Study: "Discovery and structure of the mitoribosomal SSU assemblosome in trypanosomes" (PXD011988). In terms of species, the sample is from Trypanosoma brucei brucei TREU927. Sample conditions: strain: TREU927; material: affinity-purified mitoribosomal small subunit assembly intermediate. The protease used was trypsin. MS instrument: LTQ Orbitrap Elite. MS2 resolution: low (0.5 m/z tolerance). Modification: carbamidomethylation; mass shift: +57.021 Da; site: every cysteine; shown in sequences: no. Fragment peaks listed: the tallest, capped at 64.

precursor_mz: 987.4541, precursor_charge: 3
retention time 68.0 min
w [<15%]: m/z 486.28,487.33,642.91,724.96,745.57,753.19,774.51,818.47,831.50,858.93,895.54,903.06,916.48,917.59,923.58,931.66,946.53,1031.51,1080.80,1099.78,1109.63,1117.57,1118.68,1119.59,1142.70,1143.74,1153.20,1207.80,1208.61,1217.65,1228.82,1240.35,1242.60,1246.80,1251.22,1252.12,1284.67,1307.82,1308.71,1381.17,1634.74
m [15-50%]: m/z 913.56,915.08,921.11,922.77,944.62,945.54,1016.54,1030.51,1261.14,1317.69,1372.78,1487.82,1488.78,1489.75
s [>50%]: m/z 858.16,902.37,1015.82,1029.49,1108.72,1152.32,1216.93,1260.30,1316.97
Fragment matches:
y_10: 1284.67
y_10++: 642.91
y_12++: 753.19
y_14++: 858.16
y_15++: 922.77
y_16++: 1015.82
y_17++: 1108.72
y_18++: 1152.32
y_19++: 1216.93
y_20++: 1260.30
y_21++: 1316.97
y_22+++: 921.11
b_7: 745.57
b_8: 931.66
b_9: 1117.57
b_10: 1246.80
y_7-NH3: 895.54
y_19-H2O++: 1207.80
y_20-H2O++: 1251.22
y_21-H2O++: 1307.82
y_15-H2O++ or b_8-H2O: 913.56
b_9 13C: 1118.68
Leading candidate: SLQLSESWWEPLGYGWEQHNEEQK
Probability correct: 90%
Chemical formula: C134H186N34O43
Monoisotopic mass: 2959.3413 Da